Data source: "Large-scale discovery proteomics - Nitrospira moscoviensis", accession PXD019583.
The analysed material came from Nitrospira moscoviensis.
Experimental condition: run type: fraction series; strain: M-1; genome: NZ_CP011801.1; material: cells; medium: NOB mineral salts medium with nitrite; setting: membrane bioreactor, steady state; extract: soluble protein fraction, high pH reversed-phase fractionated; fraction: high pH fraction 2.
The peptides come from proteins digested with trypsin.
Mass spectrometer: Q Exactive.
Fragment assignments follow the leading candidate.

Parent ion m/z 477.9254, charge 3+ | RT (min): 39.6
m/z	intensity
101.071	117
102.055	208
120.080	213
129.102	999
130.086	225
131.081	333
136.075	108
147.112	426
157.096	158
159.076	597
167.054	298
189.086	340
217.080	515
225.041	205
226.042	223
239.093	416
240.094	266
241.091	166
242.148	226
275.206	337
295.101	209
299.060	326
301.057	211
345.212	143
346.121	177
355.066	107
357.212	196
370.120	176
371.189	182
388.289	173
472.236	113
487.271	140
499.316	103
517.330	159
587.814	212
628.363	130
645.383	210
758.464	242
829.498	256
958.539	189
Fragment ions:
| m/z | ion |
|---|---|
| 147.112 | y1 +K |
| 275.206 | y2 +K |
| 388.289 | y3 +I |
| 517.330 | y4 +E |
| 645.383 | y5 +Q |
| 758.464 | y6 +L |
| 829.498 | y7 +A |
| 958.539 | y8 +E |
| 587.814 | y10++ +SE |
| 159.076 | b2 +TG |
| 129.102 | y1-H2O |
| 130.086 | y1-NH3 |
| 499.316 | y4-H2O |
| 628.363 | y5-NH3 |
| 131.081 | a2 |
| 346.121 | SEE internal |
| 371.189 | LQE internal |
| 101.071 | immonium Q |
| 102.055 | immonium E |
Interpretation: TGVSEEALQEIKK
Chance of being right: 99%
Modifications: none
Formula: C61H106N16O23
Calculated mass: 1430.7617 Da
Precursor error: -5.1 ppm
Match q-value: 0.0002
Protein: RNA polymerase sigma factor SigA (rpoD, A0A0K2G9K6)
Location: 313-325
Species: Nitrospira moscoviensis
Measured neutral mass: 1430.754 Da